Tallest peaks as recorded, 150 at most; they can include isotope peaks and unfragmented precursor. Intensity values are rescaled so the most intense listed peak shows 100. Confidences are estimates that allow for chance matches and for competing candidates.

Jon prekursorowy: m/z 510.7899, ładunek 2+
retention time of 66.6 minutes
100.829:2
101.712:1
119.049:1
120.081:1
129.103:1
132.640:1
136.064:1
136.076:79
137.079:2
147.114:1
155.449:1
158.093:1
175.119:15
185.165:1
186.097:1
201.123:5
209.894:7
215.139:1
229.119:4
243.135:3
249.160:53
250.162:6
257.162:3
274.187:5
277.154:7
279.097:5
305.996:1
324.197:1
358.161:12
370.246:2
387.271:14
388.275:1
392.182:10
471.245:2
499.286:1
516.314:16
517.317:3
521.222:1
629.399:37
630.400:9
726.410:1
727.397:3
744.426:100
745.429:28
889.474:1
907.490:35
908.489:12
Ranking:
1. LYDLEIVR	99%
Formula: C47H77N11O14
Share of listed intensity explained: 96%
Backbone bonds with an ion: 7 of 7
Protein's organism: Clostridioides difficile
Observed mass: 1019.565 Da
Annotation:
175.119,y1
274.187,y2
387.271,y3
516.314,y4
629.399,y5
744.426,y6
907.490,y7
277.154,b2
392.182,b3
158.093,y1-NH3
257.162,y2-NH3
370.246,y3-NH3
499.286,y4-NH3
726.410,y6-H2O
727.397,y6-NH3
889.474,y7-H2O
249.160,a2
201.123,internal-DL-CO
215.139,internal-LE-CO
229.119,internal-DL
243.135,internal-LE
279.097,internal-YD
358.161,internal-DLE
471.245,internal-DLEI
521.222,internal-YDLE
136.076,imm. Y
137.079,imm. Y+i
250.162,a2+i
388.275,y3+i
517.317,y4+i
630.400,y5+i
745.429,y6+i
908.489,y7+i

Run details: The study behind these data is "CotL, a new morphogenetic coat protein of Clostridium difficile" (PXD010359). The biological source of the sample is Clostridioides difficile 630. Recorded for this sample: strain: 630; material: spores; extract: total spore proteins, urea 8 M. The proteins underwent trypsin digestion. Precursors were fragmented using HCD; instrument: Q Exactive HF.